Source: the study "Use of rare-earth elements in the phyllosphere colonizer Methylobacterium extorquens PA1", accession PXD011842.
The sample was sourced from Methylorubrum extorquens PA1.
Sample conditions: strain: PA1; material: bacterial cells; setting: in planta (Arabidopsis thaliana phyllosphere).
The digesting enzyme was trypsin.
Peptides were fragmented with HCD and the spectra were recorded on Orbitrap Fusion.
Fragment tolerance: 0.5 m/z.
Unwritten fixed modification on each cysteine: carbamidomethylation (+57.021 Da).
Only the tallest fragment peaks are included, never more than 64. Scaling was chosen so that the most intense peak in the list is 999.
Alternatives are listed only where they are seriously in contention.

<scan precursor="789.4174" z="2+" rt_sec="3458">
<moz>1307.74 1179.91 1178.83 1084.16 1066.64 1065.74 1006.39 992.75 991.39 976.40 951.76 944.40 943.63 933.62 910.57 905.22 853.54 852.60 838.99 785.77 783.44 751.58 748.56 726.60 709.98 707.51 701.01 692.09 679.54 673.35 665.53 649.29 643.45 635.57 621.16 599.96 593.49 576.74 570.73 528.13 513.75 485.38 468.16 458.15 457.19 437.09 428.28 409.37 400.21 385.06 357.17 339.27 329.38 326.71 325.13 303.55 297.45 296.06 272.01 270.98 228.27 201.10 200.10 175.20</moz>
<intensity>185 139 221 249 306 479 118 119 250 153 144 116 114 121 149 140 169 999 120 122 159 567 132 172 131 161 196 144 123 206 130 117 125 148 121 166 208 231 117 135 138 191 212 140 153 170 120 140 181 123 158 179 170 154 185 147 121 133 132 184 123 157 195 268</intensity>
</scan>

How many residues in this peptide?
Residue count: 15.

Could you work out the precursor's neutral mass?
The neutral mass is 1576.820 Da, from (m/z − 1.00728) × 2.

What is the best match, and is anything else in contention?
{"AAQELNVTSAALYAR": "99%"}

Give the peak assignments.
175.20 → y1
409.37 → y3
593.49 → y5
751.58 → y7
852.60 → y8
951.76 → y9
1065.74 → y10
1178.83 → y11
1307.74 → y12
400.21 → b4
726.60 → b7
228.27 → y2-H2O
933.62 → y9-H2O
485.38 → a5
853.54 → y8 isotope
1066.64 → y10 isotope
1179.91 → y11 isotope

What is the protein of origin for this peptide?
HTH-type transcriptional regulator CbbR (TK0001_5212, A0A2N9AWX1), residues 24 to 38 (shared; other genes: 3).